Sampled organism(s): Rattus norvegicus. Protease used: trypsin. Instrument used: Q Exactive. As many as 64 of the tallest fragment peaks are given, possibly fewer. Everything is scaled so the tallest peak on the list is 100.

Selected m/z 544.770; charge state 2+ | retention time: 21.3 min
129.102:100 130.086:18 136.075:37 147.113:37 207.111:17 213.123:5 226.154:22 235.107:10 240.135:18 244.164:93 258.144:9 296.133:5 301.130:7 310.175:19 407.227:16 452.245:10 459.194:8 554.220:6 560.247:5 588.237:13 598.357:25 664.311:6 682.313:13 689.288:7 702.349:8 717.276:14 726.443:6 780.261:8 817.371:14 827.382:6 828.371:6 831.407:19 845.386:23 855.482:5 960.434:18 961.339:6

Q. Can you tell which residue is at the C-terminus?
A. Lysine, written K.

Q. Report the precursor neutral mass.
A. Using (m/z − 1.00728) × 2, the mass is 1087.525 Da.

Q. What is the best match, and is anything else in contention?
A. KEEGTHYPK (secure)

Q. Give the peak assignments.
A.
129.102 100 y1-H2O
130.086 18 y1-NH3
136.075 37 imm(Y)
147.113 37 y1
207.111 17 unassigned
213.123 5 unassigned
226.154 22 y2-H2O
235.107 10 unassigned
240.135 18 b2-H2O
244.164 93 y2
258.144 9 b2
296.133 5 GTH internal
301.130 7 HY internal
310.175 19 unassigned
407.227 16 y3
452.245 10 unassigned
459.194 8 GTHY internal
554.220 6 unassigned
560.247 5 unassigned
588.237 13 unassigned
598.357 25 unassigned
664.311 6 b6-H2O
682.313 13 b6
689.288 7 unassigned
702.349 8 y6
717.276 14 unassigned
726.443 6 unassigned
780.261 8 unassigned
817.371 14 unassigned
827.382 6 b7-H2O
828.371 6 unassigned
831.407 19 y7
845.386 23 b7
855.482 5 unassigned
960.434 18 y8
961.339 6 unassigned

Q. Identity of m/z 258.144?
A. mz=258.144; ion=b2; description=the first 2 residues (KE), charge 1+

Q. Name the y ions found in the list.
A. y1, y2, y3, y6, y7 and y8.

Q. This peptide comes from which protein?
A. Interferon activated gene 204 (Mnda, Q5U2R8), residues 420 to 428.

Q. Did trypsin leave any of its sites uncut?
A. Number missed: 1, directly after K1.